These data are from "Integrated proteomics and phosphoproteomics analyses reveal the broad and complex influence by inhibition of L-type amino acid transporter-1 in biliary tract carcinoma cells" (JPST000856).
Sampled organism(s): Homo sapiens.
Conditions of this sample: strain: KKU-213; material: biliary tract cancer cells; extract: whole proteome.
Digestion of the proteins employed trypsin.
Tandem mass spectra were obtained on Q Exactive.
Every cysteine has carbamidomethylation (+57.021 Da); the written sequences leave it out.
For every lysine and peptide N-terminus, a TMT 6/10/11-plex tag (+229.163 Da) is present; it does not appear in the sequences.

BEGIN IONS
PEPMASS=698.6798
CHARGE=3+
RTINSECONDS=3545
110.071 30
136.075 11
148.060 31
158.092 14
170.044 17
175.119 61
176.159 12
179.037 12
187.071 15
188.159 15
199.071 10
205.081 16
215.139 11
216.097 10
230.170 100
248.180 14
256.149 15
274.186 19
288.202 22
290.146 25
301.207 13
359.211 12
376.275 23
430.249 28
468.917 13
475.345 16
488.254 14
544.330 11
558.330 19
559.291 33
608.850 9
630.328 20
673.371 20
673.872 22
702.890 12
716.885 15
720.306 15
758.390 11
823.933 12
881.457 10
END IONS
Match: AEEAQKTESVDNEGE
Assignment confidence: high
Modified residues: only the fixed ones
Elemental formula: C80[13C]8H142N20[15N]2O36
Theoretical neutral mass: 2093.0166 Da
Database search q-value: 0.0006
Protein match: High mobility group nucleosome-binding domain-containing protein 3 (HMGN3, Q15651)
Residues: 85-99
Precursor neutral mass: 2093.018 Da
Residues whose order the peaks leave open: V10-D11, N12-E13
Ion assignments:
148.060: y1
187.071: y2-H2O
205.081: y2
230.170: cleaved tag
301.207: b1
430.249: b2
558.330: b6²⁺
559.291: b3
608.850: b7²⁺
630.328: b4
673.371: b8²⁺
673.872: b8²⁺ iso1
716.885: b9²⁺
758.390: b5
823.933: b11²⁺